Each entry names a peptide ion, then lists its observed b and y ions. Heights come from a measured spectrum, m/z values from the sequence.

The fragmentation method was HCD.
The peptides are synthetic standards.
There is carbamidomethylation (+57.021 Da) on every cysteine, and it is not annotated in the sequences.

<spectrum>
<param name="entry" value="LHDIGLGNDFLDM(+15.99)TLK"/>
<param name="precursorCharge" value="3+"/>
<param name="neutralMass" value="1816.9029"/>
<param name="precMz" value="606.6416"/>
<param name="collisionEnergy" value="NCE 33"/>
<masses>147.113 251.150 260.197 268.645 312.157 325.187 353.698 361.245 366.177 368.699 410.719 442.233 468.233 479.261 508.280 536.283 623.307 649.367 706.388 736.391 820.431 883.459 935.458 998.486 1082.526 1112.529 1169.551</masses>
<heights>165 322 98 9 22 12 9 143 432 57 23 33 123 214 296 588 1000 527 219 915 152 247 443 103 96 10 23</heights>
<assignment>"y1" "b2" "y2" "b5++" "y5++" "b6++" "b7++" "y3" "b3" "y6++" "b8++" "y7++" "b9++" "b4" "y4" "b5" "y5" "b6" "b7" "y6" "b8" "y7" "b9" "y8" "b10" "y9" "y10"</assignment>
</spectrum>

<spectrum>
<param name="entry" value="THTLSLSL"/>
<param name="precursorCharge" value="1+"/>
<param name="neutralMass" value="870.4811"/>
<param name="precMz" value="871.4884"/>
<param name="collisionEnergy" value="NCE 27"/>
<masses>219.134 239.114 332.218 340.162 419.250 453.246 532.334 540.278 633.382 653.362 740.394 770.441</masses>
<heights>74 993 38 1000 54 583 42 752 161 821 597 110</heights>
<assignment>"y2" "b2" "y3" "b3" "y4" "b4" "y5" "b5" "y6" "b6" "b7" "y7"</assignment>
</spectrum>

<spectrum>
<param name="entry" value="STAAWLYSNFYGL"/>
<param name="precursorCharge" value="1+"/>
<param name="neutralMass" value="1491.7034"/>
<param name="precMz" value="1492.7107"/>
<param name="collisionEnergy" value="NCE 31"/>
<masses>260.124 331.161 352.187 517.241 630.325 793.388 880.420 994.463 1141.531</masses>
<heights>318 990 135 1000 786 434 94 114 484</heights>
<assignment>"b3" "b4" "y3" "b5" "b6" "b7" "b8" "b9" "b10"</assignment>
</spectrum>

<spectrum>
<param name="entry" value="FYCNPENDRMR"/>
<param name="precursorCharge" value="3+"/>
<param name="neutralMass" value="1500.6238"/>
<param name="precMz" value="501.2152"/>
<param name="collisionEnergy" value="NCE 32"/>
<masses>175.119 231.634 306.159 311.139 346.169 410.690 459.217 462.261 471.170 516.238 577.287 596.253 677.785 691.330 820.373 917.426</masses>
<heights>68 14 19 40 36 15 249 60 18 208 6 1000 417 15 7 21</heights>
<assignment>"y1" "y3++" "y2" "b2" "y5++" "y6++" "y7++" "y3" "b3" "y8++" "y4" "y9++" "y10++" "y5" "y6" "y7"</assignment>
</spectrum>

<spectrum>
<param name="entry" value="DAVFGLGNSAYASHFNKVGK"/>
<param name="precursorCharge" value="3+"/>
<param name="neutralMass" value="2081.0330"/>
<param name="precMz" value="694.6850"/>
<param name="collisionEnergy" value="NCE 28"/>
<masses>147.113 187.071 204.134 286.140 303.203 431.298 433.208 458.754 490.230 494.272 545.341 575.804 603.314 611.322 654.838 660.335 692.409 711.860 740.371 796.913 825.423 829.468 898.958 916.500 939.960 948.492 987.537 1150.600 1221.637 1308.670 1422.712 1479.734</masses>
<heights>13 500 74 540 51 18 58 4 55 6 23 20 33 26 44 7 27 82 564 189 933 26 1000 41 5 64 41 40 18 14 4 3</heights>
<assignment>"y1" "b2" "y2" "b3" "y3" "y4" "b4" "y8++" "b5" "y9++" "y5" "y10++" "b6" "y11++" "y12++" "b7" "y6" "y13++" "y14++" "y15++" "y16++" "y7" "y17++" "y8" "b18++" "y18++" "y9" "y10" "y11" "y12" "y13" "y14"</assignment>
</spectrum>